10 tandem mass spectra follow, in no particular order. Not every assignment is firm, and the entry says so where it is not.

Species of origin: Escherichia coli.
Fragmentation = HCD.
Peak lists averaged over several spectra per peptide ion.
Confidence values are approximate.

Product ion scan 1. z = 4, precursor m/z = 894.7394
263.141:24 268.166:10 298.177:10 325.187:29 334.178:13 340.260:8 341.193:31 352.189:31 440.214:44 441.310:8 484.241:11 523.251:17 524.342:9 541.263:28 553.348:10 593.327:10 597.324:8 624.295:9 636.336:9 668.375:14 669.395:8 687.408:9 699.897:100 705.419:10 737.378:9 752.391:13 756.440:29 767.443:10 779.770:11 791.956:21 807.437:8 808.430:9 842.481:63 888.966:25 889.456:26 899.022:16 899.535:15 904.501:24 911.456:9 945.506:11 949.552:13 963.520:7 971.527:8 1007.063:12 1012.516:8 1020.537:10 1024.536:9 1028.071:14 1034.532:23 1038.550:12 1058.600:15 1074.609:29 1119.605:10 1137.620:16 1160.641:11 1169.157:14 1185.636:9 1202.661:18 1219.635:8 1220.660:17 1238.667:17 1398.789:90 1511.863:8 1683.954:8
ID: LLLTTYFEGVTPN[+0.9840]LDTITALPVQGLHVDLVHGK [99%]
Calculated monoisotopic mass: 3574.9287 Da
Explained peaks:
| m/z | ion |
|---|---|
| 341.193 | y3 |
| 553.348 | y5 |
| 668.375 | y6 |
| 767.443 | y7 |
| 904.501 | y8 |
| 1074.609 | y10 |
| 1202.661 | y11 |
| 1398.789 | y13 |
| 699.897 | y13++ |
| 1511.863 | y14 |
| 756.440 | y14++ |
| 791.956 | y15++ |
| 1683.954 | y16 |
| 842.481 | y16++ |
| 899.022 | y17++ |
| 949.552 | y18++ |
| 1007.063 | y19++ |
| 340.260 | b3 |
| 441.310 | b4 |
| 705.419 | b6 |
| 1038.550 | b9 |
| 1137.620 | b10 |
| 1238.667 | b11 |
| 1185.636 | y11-NH3 |
| 593.327 | y11-NH3++ |
| 1160.641 | y22-H2O++ |
| 524.342 | b5-H2O |
| 687.408 | b6-H2O |
| 963.520 | b8-H2O |
| 1020.537 | b9-H2O |
| 1119.605 | b10-H2O |
| 1220.660 | b11-H2O |
| 298.177 | internal VTP |
| 325.187 | internal PVQ |
| 899.535 | y17++ isotope |

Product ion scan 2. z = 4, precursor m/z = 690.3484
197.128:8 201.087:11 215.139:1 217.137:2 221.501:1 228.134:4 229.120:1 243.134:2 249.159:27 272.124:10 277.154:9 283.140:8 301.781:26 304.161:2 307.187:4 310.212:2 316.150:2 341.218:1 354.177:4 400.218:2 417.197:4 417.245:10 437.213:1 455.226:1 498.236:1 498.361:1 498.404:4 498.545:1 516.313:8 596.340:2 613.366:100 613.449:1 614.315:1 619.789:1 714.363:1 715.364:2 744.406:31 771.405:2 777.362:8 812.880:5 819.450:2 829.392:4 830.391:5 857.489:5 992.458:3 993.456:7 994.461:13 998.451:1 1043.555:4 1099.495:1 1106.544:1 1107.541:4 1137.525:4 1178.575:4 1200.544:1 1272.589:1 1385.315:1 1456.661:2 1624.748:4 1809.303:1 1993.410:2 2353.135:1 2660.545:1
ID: LYPAN[+0.9840]ATTNSSHGVTSIDAIMPVLER [70%]; or LYPANATTN[+0.9840]SSHGVTSIDAIMPVLER [15%]
Explained peaks for the leading candidate:
| m/z | ion |
|---|---|
| 304.161 | y2 |
| 417.245 | y3 |
| 516.313 | y4 |
| 613.366 | y5 |
| 307.187 | y5++ |
| 744.406 | y6 |
| 857.489 | y7 |
| 1043.555 | y9 |
| 277.154 | b2 |
| 400.218 | y3-NH3 |
| 596.340 | y5-NH3 |
| 249.159 | a2 |
| 197.128 | internal PV |
| 215.139 | internal LE-CO |
| 229.120 | internal ID |
| 243.134 | internal LE |
| 310.212 | internal PVL |
| 316.150 | internal SID |
| 417.197 | internal TSID |

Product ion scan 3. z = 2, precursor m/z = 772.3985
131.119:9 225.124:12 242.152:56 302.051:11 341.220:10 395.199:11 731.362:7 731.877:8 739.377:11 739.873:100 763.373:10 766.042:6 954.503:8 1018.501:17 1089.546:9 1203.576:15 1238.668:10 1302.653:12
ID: LQVNAGGTATHVTM[+15.9949]K [90%]
Calculated monoisotopic mass: 1542.7824 Da
Explained peaks:
| m/z | ion |
|---|---|
| 395.199 | y3 |
| 1018.501 | y10 |
| 1089.546 | y11 |
| 1203.576 | y12 |
| 1302.653 | y13 |
| 242.152 | b2 |
| 341.220 | b3 |
| 954.503 | y10-CH4SO |
| 1238.668 | y13-CH4SO |
| 225.124 | b2-NH3 |

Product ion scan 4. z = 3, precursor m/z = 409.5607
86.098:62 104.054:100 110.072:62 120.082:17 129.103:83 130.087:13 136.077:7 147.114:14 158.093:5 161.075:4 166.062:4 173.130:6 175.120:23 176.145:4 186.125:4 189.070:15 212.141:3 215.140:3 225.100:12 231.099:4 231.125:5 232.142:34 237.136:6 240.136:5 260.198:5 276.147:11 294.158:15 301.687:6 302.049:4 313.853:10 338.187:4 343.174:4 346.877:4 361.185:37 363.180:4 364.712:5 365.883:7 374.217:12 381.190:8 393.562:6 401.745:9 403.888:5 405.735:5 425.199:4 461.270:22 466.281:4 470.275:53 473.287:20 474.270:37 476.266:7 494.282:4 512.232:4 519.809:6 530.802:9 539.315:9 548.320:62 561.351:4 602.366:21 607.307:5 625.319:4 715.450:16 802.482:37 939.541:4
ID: MGVHSLKIEGR [99%]
Calculated monoisotopic mass: 1225.6601 Da
Explained peaks:
| m/z | ion |
|---|---|
| 175.120 | y1 |
| 232.142 | y2 |
| 361.185 | y3 |
| 474.270 | y4 |
| 602.366 | y5 |
| 301.687 | y5++ |
| 715.450 | y6 |
| 802.482 | y7 |
| 401.745 | y7++ |
| 939.541 | y8 |
| 470.275 | y8++ |
| 313.853 | y8+++ |
| 519.809 | y9++ |
| 346.877 | y9+++ |
| 548.320 | y10++ |
| 365.883 | y10+++ |
| 189.070 | b2 |
| 425.199 | b4 |
| 512.232 | b5 |
| 625.319 | b6 |
| 158.093 | y1-NH3 |
| 343.174 | y3-H2O |
| 461.270 | y8-H2O++ |
| 539.315 | y10-H2O++ |
| 607.307 | b6-H2O |
| 161.075 | a2 |
| 403.888 | p-NH3+++ |
| 225.100 | internal HS |
| 237.136 | internal VH |
| 294.158 | internal GVH |
| 338.187 | internal HSL |
| 381.190 | internal GVHS |
| 466.281 | internal HSLK |
| 86.098 | immonium L/I |
| 104.054 | immonium M |
| 110.072 | immonium H |

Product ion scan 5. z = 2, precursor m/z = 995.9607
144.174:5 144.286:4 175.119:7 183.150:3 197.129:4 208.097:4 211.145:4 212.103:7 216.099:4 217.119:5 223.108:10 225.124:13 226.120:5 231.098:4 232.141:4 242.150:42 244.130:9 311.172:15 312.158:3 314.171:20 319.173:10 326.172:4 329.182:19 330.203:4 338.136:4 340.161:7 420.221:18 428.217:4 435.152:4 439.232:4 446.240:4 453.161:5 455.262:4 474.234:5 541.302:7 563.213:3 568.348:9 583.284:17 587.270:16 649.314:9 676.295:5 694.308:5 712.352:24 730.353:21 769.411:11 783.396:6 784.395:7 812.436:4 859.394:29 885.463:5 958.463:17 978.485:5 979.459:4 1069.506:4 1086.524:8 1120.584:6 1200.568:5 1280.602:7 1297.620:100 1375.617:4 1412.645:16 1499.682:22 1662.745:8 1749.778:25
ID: LQSYSDPNQVEFYTSGR [99%]
Calculated monoisotopic mass: 1989.9068 Da
Explained peaks:
| m/z | ion |
|---|---|
| 175.119 | y1 |
| 232.141 | y2 |
| 319.173 | y3 |
| 420.221 | y4 |
| 583.284 | y5 |
| 730.353 | y6 |
| 859.394 | y7 |
| 958.463 | y8 |
| 1086.524 | y9 |
| 1200.568 | y10 |
| 1297.620 | y11 |
| 649.314 | y11++ |
| 1412.645 | y12 |
| 1499.682 | y13 |
| 1662.745 | y14 |
| 1749.778 | y15 |
| 242.150 | b2 |
| 329.182 | b3 |
| 694.308 | b6 |
| 1069.506 | y9-NH3 |
| 1280.602 | y11-NH3 |
| 225.124 | b2-NH3 |
| 311.172 | b3-H2O |
| 312.158 | b3-NH3 |
| 474.234 | b4-H2O |
| 676.295 | b6-H2O |
| 212.103 | internal PN |
| 216.099 | internal QS |
| 338.136 | internal SYS |
| 340.161 | internal PNQ |
| 439.232 | internal PNQV |
| 453.161 | internal SYSD |

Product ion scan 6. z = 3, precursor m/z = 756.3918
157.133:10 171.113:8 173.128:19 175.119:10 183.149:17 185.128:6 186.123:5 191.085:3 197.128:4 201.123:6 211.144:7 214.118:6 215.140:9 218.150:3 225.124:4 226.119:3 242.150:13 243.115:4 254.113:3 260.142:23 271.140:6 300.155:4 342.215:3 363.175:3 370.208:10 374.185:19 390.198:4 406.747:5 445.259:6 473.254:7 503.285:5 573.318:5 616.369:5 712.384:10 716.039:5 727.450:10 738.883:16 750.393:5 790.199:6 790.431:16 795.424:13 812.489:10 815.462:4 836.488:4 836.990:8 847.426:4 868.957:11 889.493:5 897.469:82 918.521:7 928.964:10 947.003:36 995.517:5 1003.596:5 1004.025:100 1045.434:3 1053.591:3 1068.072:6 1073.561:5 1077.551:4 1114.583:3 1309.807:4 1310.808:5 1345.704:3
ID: MKN[+0.9840]VGFIGWRGMVGSVLMQR [99%]
Calculated monoisotopic mass: 2266.1537 Da
Explained peaks:
| m/z | ion |
|---|---|
| 175.119 | y1 |
| 790.431 | y7 |
| 889.493 | y8 |
| 1077.551 | y10 |
| 738.883 | y13++ |
| 795.424 | y14++ |
| 868.957 | y15++ |
| 897.469 | y16++ |
| 947.003 | y17++ |
| 260.142 | b2 |
| 995.517 | y18-H2O++ |
| 243.115 | b2-NH3 |
| 750.393 | p-H2O+++ |

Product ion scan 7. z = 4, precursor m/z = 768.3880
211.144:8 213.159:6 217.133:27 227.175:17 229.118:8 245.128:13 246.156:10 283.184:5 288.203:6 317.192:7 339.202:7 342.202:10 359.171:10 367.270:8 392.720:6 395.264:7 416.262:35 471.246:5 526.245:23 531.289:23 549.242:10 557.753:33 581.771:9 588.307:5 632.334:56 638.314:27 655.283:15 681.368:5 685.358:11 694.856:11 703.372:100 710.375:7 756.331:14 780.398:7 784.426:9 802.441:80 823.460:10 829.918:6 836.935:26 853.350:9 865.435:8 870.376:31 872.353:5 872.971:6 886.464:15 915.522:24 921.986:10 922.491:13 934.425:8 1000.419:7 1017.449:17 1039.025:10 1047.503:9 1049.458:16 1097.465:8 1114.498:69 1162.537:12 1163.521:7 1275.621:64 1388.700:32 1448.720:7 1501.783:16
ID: LPALGGSGGLIAIDHEGN[+0.9840]VALPFNTEGMYR [90%]
Calculated monoisotopic mass: 3069.5230 Da
Explained peaks:
| m/z | ion |
|---|---|
| 526.245 | y4 |
| 655.283 | y5 |
| 756.331 | y6 |
| 870.376 | y7 |
| 1017.449 | y8 |
| 1114.498 | y9 |
| 557.753 | y9++ |
| 211.144 | b2 |
| 395.264 | b4 |
| 710.375 | b9 |
| 823.460 | b10 |
| 1501.783 | b16 |
| 922.491 | b20++ |
| 1448.720 | b29++ |
| 853.350 | y7-NH3 |
| 1000.419 | y8-NH3 |
| 1097.465 | y9-NH3 |
| 549.242 | y9-NH3++ |
| 367.270 | a4 |
| 339.202 | internal PALG |
| 359.171 | internal PFN |

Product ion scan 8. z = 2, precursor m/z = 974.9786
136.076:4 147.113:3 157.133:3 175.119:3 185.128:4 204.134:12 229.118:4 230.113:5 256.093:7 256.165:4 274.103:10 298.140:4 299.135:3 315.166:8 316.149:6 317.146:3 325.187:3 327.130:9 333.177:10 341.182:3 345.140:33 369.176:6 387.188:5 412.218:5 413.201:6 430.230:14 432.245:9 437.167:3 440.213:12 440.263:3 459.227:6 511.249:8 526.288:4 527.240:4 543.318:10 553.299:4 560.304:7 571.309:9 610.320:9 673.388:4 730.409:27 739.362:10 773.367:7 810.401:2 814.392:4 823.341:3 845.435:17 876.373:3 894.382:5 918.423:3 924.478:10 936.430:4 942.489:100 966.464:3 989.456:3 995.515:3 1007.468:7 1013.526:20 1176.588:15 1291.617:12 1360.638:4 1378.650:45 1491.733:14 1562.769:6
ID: LN[+0.9840]SAAISDYAPN[+0.9840]GLQVEGK [99%]
Calculated monoisotopic mass: 1947.9426 Da
Explained peaks:
| m/z | ion |
|---|---|
| 147.113 | y1 |
| 204.134 | y2 |
| 333.177 | y3 |
| 432.245 | y4 |
| 560.304 | y5 |
| 673.388 | y6 |
| 730.409 | y7 |
| 845.435 | y8 |
| 942.489 | y9 |
| 1013.526 | y10 |
| 1176.588 | y11 |
| 1291.617 | y12 |
| 1378.650 | y13 |
| 1491.733 | y14 |
| 1562.769 | y15 |
| 229.118 | b2 |
| 316.149 | b3 |
| 387.188 | b4 |
| 571.309 | b6 |
| 773.367 | b8 |
| 936.430 | b9 |
| 1007.468 | b10 |
| 315.166 | y3-H2O |
| 924.478 | y9-H2O |
| 995.515 | y10-H2O |
| 1360.638 | y13-H2O |
| 298.140 | b3-H2O |
| 369.176 | b4-H2O |
| 440.213 | b5-H2O |
| 553.299 | b6-H2O |
| 989.456 | b10-H2O |
| 543.318 | a6 |
| 966.464 | p-NH3++ |
| 157.133 | internal AI-CO |
| 185.128 | internal AI |
| 230.113 | internal SAA |
| 256.093 | internal N[+0.9840]SA-H2O |
| 256.165 | internal AAI |
| 274.103 | internal N[+0.9840]SA |
| 345.140 | internal N[+0.9840]SAA |
| 437.167 | internal SDYA |
| 511.249 | internal PN[+0.9840]GLQ |
| 610.320 | internal PN[+0.9840]GLQV |
| 136.076 | immonium Y |

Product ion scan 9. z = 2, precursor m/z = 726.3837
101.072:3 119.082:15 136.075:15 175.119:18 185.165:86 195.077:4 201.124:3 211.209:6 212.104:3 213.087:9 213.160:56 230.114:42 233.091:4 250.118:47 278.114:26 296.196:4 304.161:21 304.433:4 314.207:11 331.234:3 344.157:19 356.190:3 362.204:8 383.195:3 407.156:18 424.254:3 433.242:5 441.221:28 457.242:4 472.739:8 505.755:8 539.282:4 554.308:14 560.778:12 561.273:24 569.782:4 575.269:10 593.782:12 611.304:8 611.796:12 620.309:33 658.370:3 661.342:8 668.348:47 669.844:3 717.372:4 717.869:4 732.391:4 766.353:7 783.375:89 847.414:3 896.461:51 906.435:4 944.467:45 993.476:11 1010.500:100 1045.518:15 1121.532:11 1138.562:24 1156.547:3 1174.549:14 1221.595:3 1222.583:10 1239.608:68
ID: LVTQNIDNLHER [99%]
Calculated monoisotopic mass: 1450.7528 Da
Explained peaks:
| m/z | ion |
|---|---|
| 175.119 | y1 |
| 304.161 | y2 |
| 441.221 | y3 |
| 554.308 | y4 |
| 668.348 | y5 |
| 783.375 | y6 |
| 896.461 | y7 |
| 1010.500 | y8 |
| 505.755 | y8++ |
| 1138.562 | y9 |
| 569.782 | y9++ |
| 1239.608 | y10 |
| 620.309 | y10++ |
| 669.844 | y11++ |
| 213.160 | b2 |
| 314.207 | b3 |
| 766.353 | y6-NH3 |
| 993.476 | y8-NH3 |
| 1121.532 | y9-NH3 |
| 560.778 | y9-H2O++ |
| 561.273 | y9-NH3++ |
| 1221.595 | y10-H2O |
| 1222.583 | y10-NH3 |
| 611.304 | y10-H2O++ |
| 611.796 | y10-NH3++ |
| 296.196 | b3-H2O |
| 424.254 | b4-H2O |
| 539.282 | b5-NH3 |
| 185.165 | a2 |
| 717.372 | p-H2O++ |
| 717.869 | p-NH3++ |
| 201.124 | internal VT |
| 212.104 | internal TQ-H2O |
| 230.114 | internal TQ |
| 344.157 | internal TQN |
| 356.190 | internal QNI |
| 457.242 | internal TQNI |
| 101.072 | immonium Q |

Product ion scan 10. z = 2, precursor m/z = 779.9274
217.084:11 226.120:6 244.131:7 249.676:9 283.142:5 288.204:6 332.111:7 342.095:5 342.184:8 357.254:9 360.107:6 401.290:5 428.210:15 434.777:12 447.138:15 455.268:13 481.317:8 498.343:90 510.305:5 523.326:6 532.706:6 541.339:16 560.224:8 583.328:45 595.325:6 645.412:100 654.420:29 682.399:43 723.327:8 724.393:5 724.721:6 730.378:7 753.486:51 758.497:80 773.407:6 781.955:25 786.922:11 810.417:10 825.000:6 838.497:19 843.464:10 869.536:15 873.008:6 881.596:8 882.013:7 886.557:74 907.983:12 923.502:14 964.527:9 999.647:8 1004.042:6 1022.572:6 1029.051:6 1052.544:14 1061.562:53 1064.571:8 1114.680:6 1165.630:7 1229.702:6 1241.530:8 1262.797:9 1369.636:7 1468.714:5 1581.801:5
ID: LSEDDIQLFPLLR [99%]
Calculated monoisotopic mass: 1557.8403 Da
Explained peaks:
| m/z | ion |
|---|---|
| 288.204 | y2 |
| 401.290 | y3 |
| 498.343 | y4 |
| 645.412 | y5 |
| 758.497 | y6 |
| 886.557 | y7 |
| 999.647 | y8 |
| 1114.680 | y9 |
| 1229.702 | y10 |
| 560.224 | b5 |
| 481.317 | y4-NH3 |
| 869.536 | y7-NH3 |
| 332.111 | internal SED |
| 342.095 | internal EDD-H2O |
| 360.107 | internal EDD |
| 447.138 | internal SEDD |